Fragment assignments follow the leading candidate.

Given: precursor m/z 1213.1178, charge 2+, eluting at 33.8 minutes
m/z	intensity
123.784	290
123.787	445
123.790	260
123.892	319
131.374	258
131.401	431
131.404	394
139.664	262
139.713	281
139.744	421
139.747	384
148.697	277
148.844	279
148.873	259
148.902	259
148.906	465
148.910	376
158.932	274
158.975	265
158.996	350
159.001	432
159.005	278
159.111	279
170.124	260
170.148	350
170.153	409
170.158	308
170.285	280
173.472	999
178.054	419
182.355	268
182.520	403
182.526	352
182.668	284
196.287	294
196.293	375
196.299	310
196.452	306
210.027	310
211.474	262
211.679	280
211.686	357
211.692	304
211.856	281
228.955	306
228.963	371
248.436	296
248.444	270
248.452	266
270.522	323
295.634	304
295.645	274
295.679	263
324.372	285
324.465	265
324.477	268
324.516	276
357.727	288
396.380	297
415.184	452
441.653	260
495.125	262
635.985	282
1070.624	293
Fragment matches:
b4 415.18
y10 1070.62
Best match: IADDLPDVC[Carbamidomethyl]NEILQNAGVEVLK (confidence 60%); or something unlisted (confidence 40%)

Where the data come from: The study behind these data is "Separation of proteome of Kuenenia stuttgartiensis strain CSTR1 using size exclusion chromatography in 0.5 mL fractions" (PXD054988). The origin of the sample is Candidatus Kuenenia stuttgartensis. Recorded for this sample: run type: fraction series; strain: CSTR1; material: cell extract; extract: size exclusion fraction F17 (0.5 mL); fraction: F17. Enzyme used for proteolysis: trypsin. Which instrument and fragmentation? Orbitrap Fusion and HCD.